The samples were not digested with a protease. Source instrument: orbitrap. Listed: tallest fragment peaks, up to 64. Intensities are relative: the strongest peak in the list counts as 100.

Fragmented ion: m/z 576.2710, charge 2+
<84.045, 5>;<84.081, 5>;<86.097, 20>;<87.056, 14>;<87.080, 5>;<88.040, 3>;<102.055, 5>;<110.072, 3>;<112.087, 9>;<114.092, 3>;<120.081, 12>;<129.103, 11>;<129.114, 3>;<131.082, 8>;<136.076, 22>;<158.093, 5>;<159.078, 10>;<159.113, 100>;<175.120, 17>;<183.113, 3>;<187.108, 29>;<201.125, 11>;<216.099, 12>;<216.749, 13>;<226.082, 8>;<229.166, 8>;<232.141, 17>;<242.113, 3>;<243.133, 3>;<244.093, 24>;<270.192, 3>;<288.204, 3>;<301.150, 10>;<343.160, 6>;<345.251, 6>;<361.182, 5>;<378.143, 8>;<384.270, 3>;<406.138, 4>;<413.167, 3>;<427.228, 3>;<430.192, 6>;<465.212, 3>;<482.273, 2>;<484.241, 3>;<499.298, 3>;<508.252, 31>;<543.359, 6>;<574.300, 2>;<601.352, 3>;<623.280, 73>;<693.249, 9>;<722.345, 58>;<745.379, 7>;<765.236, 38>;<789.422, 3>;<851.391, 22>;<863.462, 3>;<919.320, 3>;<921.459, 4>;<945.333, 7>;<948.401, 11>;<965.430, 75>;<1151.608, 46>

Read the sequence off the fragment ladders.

The precursor ion (m/z 576.2710, charge 2+) has a neutral mass of 1150.527 Da.

The y ladder begins at 19.018 (water plus a proton) and is read from the C-terminus:
y1 175.120: +156.102 = R
y2 232.141: +57.021 = G
y3 361.182: +129.041 = E
y4 508.252: +147.070 = F
y5 623.280: +115.028 = D
y6 722.345: +99.065 = V
y7 851.391: +129.046 = E
y8 965.430: +114.039 = N
MH+ - last y ion: 186.10 = maybe S + V; order not shown

We read the b series from the N-terminus, starting from a proton (1.007):
b2 187.108: +186.101 = maybe S + V; order not shown
b3 301.150: +114.042 = N
b4 430.192: +129.042 = E

Putting the steps together: [186.101]NEVDFEGR. This is not a full sequence.

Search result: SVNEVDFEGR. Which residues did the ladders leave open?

186.101 Da is SV, whose residues add up to 186.100.
Whole peptide: calculated 1150.525 Da, measured 1150.527.

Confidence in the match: secure, 99%
Peaks accounted for:
159.113 a2
965.430 y8
623.280 y5
722.345 y6
508.252 y4
187.108 b2
244.093 int. NE
851.391 y7
175.120 y1
232.141 y2
87.056 imm(N)
216.099 int. NE-CO
120.081 imm(F)
948.401 y8-NH3
301.150 b3
112.087 imm(R-NH3)
226.082 int. NE-H2O
343.160 int. VNE
430.192 b4
102.055 imm(E)
361.182 y3
84.045 imm(E-H2O)
158.093 y1-NH3
129.114 imm(R)
413.167 b4-NH3
88.040 imm(D)